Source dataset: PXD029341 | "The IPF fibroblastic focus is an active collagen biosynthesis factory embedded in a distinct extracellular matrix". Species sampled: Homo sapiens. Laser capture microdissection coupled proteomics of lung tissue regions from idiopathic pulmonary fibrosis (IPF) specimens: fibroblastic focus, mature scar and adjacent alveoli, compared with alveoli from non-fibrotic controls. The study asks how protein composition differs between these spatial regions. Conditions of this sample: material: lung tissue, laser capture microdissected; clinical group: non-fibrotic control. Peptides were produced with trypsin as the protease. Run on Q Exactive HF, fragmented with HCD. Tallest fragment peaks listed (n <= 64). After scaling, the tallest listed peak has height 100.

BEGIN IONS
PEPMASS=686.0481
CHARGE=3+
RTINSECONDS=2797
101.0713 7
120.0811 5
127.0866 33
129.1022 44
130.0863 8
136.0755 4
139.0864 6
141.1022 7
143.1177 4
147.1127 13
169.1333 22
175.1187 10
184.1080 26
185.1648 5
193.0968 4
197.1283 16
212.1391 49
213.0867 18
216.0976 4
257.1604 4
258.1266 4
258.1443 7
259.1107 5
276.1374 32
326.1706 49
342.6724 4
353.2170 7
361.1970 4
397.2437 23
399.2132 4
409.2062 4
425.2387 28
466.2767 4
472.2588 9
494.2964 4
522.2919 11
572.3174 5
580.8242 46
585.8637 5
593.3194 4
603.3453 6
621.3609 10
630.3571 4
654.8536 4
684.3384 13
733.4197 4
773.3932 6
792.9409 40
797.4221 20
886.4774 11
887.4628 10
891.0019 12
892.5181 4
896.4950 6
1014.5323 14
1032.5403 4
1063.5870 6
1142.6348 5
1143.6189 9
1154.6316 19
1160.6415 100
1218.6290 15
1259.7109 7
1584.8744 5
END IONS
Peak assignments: {"y1 +K": 147.1127, "y5": 603.3453, "y7 +FK(+14.02)": 892.5181, "y9 +GN": 1063.5870, "y10 +P": 1160.6415, "y10^2": 580.8242, "y11 +V": 1259.7109, "y11^2": 630.3571, "y14 +PDL": 1584.8744, "y14^2": 792.9409, "y16^2 +PV": 891.0019, "b2 +M(+15.99)K": 276.1374, "b4 +PV": 472.2588, "b6 +PD": 684.3384, "b6^2": 342.6724, "b7 +L": 797.4221, "b7^2": 399.2132, "b8 +V": 896.4950, "y1-H2O": 129.1022, "y1-NH3": 130.0863, "y2-H2O": 257.1604, "y2-NH3": 258.1443, "y10-H2O": 1142.6348, "y10-NH3": 1143.6189, "b2-CH4SO": 212.1391, "b2-H2O": 258.1266, "b2-NH3": 259.1107, "b7-CH4SO": 733.4197, "PV-CO internal": 169.1333, "PV internal": 197.1283, "PD internal": 213.0867, "SQ internal": 216.0976, "PDL internal": 326.1706, "PVPD internal": 409.2062, "VPDL internal": 425.2387, "PVPDL internal": 522.2919, "PVPDLV internal": 621.3609, "immonium Q": 101.0713, "immonium F": 120.0811}
Suggested sequence: M(+15.99)KPVPDLVPGNFK(+14.02)SQLQK [0.85]
Theoretical neutral mass: 2055.1187 Da | Matched intensity: 73% | Bonds covered: 9 of 17 | Protein match: Fibrinogen alpha chain (FGA, P02671) | Position in protein: 226-243 | Species: Homo sapiens | Order not fixed by the main ion series: M1-K2, P3-V4, P5-D6, G10-N11, F12-K13, S14-Q17